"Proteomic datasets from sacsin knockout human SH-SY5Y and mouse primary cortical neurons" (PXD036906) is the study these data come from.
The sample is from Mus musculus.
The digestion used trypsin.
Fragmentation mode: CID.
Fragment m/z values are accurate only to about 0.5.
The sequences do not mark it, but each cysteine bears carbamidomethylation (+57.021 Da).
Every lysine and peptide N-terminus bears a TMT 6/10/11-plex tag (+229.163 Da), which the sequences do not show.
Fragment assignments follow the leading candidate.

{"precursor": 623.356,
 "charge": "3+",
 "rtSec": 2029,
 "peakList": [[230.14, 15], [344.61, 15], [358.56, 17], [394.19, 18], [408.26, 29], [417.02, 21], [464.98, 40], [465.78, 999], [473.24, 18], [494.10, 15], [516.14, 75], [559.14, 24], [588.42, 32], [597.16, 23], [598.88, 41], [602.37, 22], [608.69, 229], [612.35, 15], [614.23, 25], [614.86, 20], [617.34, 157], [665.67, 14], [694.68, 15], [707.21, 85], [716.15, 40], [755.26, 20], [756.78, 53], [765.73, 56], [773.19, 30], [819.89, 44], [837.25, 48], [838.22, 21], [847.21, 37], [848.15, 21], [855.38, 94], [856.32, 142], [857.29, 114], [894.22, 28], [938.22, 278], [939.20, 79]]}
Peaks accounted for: 408.26 = b3^2+, 465.78 = b4^2+, 516.14 = b5^2+, 617.34 = parent-H2O^3+, 707.21 = b9-H2O^2+, 755.26 = y11^2+, 756.78 = b10-H2O^2+, 765.73 = b10^2+, 837.25 = y7, 838.22 = y7 M+1, 847.21 = b11^2+, 938.22 = y8, 939.20 = y8 M+1
Best candidate: EKVDTPTTTVYR
Match confidence: 99%
Close rivals: n/a
Mods: only the fixed ones; Elemental formula: C77[13C]8H140N18[15N]2O26; Calculated mass: 1867.0457 Da; Share of listed intensity explained: 63%; Backbone bonds with an ion: 6 of 11; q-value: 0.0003; From protein: Threonine--tRNA ligase 2, cytoplasmic (Tars3, Q8BLY2); Protein's organism: Mus musculus; Measured neutral mass: 1867.046 Da; Residues whose order the peaks leave open: K2-V3, P6-V10